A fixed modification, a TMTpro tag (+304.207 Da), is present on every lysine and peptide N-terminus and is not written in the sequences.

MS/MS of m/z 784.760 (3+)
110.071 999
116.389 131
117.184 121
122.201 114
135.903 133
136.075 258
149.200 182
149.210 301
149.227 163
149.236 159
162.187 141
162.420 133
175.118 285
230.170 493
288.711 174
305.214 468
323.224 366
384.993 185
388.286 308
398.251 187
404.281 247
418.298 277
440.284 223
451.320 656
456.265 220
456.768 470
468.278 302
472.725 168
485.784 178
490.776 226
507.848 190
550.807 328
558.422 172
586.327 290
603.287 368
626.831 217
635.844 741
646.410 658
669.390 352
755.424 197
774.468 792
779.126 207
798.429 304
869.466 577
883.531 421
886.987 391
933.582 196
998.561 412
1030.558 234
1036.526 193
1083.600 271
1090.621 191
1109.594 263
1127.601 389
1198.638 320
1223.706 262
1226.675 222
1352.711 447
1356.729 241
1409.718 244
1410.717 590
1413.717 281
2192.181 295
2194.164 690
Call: LIDAGHSEAATIAEW[Dioxidation]K - 90%
Chemical formula: C92[13C]14H168N22[15N]4O33
Monoisotopic mass: 2351.2618 Da
Share of listed intensity explained: 38%
Cleavages seen: 12 of 15
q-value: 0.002
Organism: Mus musculus
Neutral mass: 2351.258 Da
Residues whose order the peaks leave open: I2-D3, A4-G5, T11-I12
Peak identities: 110.071 is H immonium; 305.214 is whole tag; 418.298 is b1; 451.320 is y1; 456.265 is b6++; 490.776 is b7-H2O++; 646.410 is b3; 669.390 is y2; 774.468 is b5; 798.429 is y3; 869.466 is y4; 998.561 is b7; 1083.600 is y6; 1109.594 is b8-H2O; 1127.601 is b8; 1198.638 is b9; 1352.711 is b11-H2O

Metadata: The sample is from Mus musculus. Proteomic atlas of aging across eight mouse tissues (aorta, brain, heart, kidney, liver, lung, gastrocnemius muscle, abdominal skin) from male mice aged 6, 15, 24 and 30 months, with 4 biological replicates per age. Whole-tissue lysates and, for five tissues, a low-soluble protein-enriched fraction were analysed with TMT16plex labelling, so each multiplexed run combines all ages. Sample conditions: strain: C57BL/6J; genotype: wild type; mixed in run: ages 6, 15, 24 and 30 months. Peptides were generated by digestion with trypsin. Analysis was carried out on Orbitrap Fusion Lumos.